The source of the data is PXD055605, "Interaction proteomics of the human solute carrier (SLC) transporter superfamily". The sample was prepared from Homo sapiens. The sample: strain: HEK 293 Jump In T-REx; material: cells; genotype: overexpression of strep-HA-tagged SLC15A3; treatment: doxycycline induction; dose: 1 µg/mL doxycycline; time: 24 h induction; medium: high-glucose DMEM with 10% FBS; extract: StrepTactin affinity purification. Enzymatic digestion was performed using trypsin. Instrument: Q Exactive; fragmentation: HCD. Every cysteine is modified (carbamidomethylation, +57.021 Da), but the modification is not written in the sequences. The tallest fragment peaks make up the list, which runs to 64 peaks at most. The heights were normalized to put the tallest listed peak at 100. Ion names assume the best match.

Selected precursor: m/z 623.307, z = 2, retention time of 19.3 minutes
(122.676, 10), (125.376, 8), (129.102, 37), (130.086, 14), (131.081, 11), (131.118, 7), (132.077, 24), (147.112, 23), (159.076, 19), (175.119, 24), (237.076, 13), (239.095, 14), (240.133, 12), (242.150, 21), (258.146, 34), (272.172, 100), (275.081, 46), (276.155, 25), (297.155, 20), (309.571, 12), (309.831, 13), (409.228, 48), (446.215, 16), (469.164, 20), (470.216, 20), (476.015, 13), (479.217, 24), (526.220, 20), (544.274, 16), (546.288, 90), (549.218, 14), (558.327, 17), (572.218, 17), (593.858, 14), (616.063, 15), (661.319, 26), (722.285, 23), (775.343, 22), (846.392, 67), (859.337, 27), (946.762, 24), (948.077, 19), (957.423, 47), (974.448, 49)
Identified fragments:
mz,ion
175.12,y1 +R
272.17,y2 +P
409.23,y3 +H
546.29,y4 +H
661.32,y5 +D
846.39,y7 +AN
544.27,y9++ +IQ
159.08,b2 +SA
974.45,b9
957.42,b9-NH3
479.22,b9-NH3++
131.08,a2
242.15,internal IQ
ID: SAIQANDHHPR [99%]
Chemical formula: C51H80N20O17
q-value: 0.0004
Protein match: Cationic amino acid transporter 2 (SLC7A2, P52569)
Location: 633-643
Species: Homo sapiens
Measured neutral mass: 1244.599 Da